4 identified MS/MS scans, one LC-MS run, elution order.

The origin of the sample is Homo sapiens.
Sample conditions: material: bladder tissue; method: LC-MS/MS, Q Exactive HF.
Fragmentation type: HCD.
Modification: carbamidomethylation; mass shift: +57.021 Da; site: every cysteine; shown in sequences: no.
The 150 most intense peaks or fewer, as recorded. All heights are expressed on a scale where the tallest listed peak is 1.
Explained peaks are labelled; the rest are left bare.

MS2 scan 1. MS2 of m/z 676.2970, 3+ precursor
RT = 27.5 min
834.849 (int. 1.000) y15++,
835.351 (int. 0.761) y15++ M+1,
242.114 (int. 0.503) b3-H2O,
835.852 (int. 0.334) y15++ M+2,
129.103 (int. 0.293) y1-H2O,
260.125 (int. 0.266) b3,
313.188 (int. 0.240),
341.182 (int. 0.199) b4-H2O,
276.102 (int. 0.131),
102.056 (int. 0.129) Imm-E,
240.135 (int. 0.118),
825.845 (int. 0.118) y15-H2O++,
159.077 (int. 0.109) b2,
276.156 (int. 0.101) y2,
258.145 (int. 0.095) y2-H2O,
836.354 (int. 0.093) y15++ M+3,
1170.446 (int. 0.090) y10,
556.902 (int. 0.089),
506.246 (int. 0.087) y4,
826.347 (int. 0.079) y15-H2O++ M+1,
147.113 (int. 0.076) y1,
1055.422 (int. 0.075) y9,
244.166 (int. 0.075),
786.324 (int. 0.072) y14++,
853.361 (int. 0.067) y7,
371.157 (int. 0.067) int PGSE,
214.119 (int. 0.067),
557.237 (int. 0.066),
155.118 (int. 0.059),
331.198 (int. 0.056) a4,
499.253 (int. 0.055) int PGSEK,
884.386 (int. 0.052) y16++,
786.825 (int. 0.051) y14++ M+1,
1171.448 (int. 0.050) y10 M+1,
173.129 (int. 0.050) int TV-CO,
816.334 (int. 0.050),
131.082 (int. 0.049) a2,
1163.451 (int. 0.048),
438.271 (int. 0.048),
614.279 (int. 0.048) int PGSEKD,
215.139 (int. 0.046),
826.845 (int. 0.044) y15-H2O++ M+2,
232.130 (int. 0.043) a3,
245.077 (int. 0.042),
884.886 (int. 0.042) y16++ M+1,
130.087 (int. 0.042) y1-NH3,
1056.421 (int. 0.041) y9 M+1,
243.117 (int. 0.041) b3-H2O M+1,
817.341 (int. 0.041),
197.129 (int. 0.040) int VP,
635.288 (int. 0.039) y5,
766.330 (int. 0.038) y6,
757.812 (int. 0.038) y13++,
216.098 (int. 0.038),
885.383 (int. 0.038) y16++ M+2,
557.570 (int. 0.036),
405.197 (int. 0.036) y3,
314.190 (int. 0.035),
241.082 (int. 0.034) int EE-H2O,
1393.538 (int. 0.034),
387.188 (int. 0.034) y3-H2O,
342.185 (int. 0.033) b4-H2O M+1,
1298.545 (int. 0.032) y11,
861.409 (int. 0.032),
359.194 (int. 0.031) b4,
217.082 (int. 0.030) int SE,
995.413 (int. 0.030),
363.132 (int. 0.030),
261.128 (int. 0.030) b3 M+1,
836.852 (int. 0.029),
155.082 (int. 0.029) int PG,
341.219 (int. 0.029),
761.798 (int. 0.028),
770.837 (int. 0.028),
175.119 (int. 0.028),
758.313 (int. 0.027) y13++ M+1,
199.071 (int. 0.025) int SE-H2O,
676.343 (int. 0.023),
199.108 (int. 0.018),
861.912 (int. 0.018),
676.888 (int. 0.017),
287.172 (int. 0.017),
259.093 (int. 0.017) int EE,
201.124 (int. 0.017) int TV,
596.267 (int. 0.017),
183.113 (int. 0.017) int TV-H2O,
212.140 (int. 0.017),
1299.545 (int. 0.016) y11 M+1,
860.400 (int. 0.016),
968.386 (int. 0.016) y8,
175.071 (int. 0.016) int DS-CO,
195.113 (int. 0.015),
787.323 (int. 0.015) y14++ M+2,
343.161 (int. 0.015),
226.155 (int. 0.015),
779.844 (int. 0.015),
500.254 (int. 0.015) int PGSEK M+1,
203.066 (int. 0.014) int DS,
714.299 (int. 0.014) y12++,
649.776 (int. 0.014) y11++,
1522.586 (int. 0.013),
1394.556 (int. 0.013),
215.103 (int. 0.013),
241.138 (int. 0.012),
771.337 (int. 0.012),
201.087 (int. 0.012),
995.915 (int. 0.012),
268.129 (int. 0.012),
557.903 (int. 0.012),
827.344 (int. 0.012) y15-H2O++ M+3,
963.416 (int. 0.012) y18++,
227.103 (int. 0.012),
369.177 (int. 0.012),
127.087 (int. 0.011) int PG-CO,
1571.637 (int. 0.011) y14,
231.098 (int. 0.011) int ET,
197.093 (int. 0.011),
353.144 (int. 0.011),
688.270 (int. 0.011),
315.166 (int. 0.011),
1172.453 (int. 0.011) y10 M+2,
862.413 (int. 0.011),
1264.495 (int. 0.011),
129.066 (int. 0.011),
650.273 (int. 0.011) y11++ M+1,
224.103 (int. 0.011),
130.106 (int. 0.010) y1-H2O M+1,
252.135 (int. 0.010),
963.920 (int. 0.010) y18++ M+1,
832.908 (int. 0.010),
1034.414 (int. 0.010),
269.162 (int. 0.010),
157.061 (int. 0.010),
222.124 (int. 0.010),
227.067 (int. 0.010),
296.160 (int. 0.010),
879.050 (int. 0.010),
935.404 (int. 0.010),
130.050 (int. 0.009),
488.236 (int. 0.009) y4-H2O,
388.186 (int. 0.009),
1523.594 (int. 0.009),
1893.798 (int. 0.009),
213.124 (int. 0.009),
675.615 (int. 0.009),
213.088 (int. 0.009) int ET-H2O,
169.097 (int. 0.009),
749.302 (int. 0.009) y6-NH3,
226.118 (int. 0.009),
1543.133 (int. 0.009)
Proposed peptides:
1. TGTVPGSEKDSDSMETEEK | 99%
Protein match: 26S proteasome non-ATPase regulatory subunit 1 (PSMD1, Q99460)
Organism: Homo sapiens
Neutral mass: 2025.869 Da

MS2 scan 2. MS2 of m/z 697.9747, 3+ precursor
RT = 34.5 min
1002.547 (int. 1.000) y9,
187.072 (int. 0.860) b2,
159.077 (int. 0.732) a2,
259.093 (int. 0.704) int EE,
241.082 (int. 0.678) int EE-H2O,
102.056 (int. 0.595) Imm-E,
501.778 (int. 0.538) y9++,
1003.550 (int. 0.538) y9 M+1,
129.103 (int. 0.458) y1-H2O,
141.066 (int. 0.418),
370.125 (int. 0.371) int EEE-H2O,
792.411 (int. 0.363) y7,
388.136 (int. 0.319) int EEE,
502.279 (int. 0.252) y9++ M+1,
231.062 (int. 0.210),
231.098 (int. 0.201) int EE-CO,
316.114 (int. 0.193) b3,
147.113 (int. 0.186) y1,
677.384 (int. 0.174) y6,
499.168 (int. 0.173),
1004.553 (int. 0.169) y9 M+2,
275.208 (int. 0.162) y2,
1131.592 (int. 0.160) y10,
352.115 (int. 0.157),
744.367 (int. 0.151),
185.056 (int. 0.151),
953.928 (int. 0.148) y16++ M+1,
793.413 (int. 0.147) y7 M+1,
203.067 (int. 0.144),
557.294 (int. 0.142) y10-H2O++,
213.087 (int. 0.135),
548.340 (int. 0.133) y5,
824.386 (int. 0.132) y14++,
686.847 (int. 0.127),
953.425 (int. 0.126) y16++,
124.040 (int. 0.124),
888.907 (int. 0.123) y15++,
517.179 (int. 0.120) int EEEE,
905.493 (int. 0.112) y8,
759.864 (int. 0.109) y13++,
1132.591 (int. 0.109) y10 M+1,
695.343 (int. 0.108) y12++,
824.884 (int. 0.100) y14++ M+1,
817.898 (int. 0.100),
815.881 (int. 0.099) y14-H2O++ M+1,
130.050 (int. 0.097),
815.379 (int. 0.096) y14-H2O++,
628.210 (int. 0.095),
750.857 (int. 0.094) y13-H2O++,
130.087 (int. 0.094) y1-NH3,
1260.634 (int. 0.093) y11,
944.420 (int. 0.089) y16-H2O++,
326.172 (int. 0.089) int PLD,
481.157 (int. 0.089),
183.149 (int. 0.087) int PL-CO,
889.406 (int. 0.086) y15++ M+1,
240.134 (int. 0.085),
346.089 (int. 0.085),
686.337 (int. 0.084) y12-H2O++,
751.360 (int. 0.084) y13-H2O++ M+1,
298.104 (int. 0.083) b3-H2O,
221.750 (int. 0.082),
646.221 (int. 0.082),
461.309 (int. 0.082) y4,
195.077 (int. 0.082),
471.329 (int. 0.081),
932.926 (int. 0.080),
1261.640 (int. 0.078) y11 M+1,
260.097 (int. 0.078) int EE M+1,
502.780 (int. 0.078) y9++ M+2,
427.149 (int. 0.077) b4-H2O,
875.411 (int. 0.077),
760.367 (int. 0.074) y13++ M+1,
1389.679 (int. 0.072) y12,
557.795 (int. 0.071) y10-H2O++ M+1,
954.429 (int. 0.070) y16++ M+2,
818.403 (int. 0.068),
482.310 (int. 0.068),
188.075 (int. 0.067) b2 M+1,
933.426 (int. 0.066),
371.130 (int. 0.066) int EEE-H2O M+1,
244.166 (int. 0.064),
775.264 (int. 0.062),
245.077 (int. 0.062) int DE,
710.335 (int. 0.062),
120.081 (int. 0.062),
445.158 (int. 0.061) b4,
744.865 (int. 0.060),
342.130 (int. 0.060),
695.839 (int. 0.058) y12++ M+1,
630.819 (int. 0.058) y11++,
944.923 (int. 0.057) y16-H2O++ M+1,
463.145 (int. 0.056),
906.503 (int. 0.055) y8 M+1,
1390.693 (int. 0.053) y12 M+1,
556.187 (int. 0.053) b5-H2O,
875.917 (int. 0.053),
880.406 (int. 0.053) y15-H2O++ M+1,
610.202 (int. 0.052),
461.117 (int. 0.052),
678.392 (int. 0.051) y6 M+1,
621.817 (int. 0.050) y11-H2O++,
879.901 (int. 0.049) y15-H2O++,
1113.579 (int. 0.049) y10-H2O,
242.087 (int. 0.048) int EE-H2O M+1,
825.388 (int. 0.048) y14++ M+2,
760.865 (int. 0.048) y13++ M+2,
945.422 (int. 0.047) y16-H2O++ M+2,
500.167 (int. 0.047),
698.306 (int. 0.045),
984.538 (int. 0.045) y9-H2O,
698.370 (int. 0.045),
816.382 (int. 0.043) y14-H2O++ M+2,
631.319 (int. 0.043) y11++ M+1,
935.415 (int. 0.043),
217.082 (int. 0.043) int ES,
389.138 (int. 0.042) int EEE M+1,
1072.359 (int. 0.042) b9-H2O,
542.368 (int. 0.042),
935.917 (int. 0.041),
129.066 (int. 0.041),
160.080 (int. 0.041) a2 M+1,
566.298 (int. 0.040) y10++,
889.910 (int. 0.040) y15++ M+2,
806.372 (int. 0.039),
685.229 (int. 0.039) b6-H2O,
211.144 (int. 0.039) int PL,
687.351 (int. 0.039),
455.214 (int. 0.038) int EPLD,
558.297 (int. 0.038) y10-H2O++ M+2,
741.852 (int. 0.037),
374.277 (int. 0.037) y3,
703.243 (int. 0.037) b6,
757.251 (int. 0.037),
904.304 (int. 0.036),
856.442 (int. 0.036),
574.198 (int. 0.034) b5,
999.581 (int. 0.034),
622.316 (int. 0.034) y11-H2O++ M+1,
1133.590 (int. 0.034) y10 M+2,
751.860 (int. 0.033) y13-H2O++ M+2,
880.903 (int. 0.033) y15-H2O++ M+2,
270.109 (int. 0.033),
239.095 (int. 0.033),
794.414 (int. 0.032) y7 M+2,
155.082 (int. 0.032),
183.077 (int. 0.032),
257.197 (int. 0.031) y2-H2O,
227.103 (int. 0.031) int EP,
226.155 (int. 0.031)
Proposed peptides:
1. GEEEEEEEEPLDESSVKK | 99%
Protein match: Beta-catenin-like protein 1 (CTNNBL1, Q8WYA6)
Organism: Homo sapiens
Neutral mass: 2090.902 Da
Probably mixed in: DDDDFDDEEAEEKAPVKK, charge 3, m/z 698.97; its peaks: 231.062 b2, 346.089 b3, 461.117 b4, 471.329 y4, 542.368 y5, 999.581 y9

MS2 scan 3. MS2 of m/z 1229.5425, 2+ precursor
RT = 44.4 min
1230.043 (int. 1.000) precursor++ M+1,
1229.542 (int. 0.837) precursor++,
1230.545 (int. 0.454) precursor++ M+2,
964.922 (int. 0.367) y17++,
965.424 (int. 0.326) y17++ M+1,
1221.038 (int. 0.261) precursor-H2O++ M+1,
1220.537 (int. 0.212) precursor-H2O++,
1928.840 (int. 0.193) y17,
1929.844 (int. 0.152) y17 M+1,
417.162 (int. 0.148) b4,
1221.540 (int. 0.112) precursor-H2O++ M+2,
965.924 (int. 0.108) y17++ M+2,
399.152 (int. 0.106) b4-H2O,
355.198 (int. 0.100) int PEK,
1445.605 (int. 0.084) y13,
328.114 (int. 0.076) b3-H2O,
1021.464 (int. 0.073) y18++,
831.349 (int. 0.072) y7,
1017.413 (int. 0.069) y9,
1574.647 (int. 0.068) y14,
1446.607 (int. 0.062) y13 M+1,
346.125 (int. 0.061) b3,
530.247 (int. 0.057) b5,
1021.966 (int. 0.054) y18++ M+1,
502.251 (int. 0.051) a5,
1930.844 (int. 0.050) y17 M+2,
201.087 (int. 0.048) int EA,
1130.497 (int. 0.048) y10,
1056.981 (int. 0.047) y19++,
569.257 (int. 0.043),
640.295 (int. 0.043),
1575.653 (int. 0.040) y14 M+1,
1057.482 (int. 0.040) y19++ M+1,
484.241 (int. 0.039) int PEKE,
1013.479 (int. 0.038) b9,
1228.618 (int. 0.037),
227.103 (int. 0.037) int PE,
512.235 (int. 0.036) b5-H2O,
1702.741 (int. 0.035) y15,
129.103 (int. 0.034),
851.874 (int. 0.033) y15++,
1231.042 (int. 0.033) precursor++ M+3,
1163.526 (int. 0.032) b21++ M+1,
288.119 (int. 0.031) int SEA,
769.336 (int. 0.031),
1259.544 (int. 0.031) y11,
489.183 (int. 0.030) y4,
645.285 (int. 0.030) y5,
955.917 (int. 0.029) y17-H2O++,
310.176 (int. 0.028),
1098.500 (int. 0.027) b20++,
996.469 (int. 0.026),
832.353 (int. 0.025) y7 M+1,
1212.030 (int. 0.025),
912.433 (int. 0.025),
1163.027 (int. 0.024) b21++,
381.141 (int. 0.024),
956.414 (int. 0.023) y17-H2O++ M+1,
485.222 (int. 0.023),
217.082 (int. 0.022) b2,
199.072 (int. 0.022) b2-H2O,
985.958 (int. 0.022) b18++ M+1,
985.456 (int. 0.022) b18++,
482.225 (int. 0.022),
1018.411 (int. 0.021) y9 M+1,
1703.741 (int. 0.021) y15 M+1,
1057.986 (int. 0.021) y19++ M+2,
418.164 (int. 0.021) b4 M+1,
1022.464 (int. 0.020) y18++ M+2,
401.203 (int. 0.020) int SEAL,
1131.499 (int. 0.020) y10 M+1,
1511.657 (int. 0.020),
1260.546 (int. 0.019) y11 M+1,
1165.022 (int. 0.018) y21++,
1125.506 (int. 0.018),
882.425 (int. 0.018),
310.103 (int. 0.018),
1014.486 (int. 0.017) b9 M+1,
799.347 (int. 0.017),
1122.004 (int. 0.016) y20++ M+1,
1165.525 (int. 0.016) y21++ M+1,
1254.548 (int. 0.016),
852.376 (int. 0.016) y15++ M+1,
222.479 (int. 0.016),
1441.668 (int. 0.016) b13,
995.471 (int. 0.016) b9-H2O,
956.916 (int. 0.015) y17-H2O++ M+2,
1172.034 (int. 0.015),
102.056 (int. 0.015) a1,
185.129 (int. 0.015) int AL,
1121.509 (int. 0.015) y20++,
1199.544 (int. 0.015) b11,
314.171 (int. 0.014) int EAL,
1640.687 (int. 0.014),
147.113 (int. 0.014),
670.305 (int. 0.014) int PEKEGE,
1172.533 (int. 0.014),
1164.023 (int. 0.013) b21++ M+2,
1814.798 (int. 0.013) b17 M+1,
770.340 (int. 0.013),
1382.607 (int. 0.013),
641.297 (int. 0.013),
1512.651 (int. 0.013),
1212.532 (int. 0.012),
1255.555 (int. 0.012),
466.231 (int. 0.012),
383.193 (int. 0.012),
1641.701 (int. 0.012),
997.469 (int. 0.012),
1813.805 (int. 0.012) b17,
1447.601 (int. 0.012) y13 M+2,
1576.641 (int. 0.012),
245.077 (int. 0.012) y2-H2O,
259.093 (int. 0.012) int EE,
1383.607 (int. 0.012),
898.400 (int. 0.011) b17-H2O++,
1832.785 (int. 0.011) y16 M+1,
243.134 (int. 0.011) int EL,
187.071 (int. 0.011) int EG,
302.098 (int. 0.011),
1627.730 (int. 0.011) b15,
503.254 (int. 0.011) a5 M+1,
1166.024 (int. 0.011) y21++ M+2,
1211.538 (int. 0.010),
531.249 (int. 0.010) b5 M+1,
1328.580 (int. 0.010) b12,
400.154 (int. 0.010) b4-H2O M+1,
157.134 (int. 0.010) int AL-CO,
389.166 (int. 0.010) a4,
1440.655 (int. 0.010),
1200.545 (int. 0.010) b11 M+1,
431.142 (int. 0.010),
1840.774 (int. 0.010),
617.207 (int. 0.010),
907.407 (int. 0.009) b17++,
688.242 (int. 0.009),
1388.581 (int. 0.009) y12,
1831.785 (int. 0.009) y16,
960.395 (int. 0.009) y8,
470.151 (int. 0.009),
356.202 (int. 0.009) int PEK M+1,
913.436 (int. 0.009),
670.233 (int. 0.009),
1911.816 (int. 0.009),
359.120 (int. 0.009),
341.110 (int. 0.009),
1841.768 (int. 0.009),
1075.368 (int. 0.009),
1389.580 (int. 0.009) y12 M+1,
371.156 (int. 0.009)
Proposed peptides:
1. ESEALPEKEGEELGEGERPEED | 99%
Protein match: Caveolae-associated protein 1 (CAVIN1, Q6NZI2)
Organism: Homo sapiens
Neutral mass: 2457.070 Da

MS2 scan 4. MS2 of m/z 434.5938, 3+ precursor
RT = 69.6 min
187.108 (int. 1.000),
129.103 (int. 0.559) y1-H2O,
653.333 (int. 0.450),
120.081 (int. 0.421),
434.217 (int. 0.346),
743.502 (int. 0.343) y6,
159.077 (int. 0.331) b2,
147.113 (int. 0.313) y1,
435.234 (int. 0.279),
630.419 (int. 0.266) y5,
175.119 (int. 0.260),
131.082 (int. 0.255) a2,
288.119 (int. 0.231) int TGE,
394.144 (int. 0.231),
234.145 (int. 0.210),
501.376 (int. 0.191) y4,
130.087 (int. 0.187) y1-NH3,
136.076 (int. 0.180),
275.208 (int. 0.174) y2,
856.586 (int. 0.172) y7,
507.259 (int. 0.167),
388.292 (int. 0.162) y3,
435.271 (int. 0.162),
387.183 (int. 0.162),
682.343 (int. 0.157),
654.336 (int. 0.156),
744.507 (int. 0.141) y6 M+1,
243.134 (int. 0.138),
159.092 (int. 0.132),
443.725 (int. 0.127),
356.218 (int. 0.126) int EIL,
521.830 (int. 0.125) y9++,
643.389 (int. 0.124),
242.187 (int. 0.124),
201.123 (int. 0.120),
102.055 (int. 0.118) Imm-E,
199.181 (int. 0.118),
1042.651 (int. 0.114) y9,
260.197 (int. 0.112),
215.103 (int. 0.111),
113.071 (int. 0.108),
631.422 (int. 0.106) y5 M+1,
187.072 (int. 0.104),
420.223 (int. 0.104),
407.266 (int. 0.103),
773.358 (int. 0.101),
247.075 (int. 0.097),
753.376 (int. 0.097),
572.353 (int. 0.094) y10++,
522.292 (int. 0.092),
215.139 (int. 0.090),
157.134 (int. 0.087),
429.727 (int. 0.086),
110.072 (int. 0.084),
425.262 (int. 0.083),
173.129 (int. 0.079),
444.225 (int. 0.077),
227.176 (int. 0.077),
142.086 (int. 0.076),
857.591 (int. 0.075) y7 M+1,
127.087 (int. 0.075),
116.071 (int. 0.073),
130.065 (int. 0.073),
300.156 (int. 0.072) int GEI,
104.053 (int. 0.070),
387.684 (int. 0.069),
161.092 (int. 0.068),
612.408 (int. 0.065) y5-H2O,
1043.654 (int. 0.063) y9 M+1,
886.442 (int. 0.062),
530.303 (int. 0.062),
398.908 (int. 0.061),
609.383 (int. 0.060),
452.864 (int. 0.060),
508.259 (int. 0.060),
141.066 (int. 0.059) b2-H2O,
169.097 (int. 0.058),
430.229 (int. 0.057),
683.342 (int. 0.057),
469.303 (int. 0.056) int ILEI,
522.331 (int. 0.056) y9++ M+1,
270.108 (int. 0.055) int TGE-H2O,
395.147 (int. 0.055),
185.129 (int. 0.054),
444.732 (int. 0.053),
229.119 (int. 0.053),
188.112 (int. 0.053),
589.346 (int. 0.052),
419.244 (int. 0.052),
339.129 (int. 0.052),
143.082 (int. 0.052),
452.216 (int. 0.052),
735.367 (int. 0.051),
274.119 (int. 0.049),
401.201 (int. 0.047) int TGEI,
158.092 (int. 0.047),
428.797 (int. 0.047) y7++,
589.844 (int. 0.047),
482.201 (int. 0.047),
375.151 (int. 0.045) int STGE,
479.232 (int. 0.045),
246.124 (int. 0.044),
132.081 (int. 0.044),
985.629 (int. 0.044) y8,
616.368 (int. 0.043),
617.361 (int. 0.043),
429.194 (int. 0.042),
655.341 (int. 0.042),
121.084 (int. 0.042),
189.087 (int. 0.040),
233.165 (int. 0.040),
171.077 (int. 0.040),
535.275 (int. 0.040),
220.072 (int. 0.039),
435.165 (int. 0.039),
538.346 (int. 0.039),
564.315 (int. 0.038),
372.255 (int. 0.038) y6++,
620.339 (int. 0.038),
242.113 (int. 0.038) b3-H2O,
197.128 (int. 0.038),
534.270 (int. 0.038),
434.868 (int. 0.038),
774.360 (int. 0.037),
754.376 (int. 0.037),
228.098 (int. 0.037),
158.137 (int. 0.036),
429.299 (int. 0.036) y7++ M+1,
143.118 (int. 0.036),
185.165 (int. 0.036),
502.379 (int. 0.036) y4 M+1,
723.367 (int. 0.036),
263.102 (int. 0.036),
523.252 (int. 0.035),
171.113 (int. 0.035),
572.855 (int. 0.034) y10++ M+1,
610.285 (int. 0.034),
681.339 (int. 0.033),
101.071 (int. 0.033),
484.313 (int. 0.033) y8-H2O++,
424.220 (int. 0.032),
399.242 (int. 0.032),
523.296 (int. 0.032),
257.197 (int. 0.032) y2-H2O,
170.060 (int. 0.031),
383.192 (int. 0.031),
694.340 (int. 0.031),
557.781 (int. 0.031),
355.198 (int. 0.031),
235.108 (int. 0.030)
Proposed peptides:
1. ASTGEILEILKK | 99%
Protein match: UPF0489 protein C5orf22 (C5orf22, Q49AR2)
Organism: Homo sapiens
Neutral mass: 1300.760 Da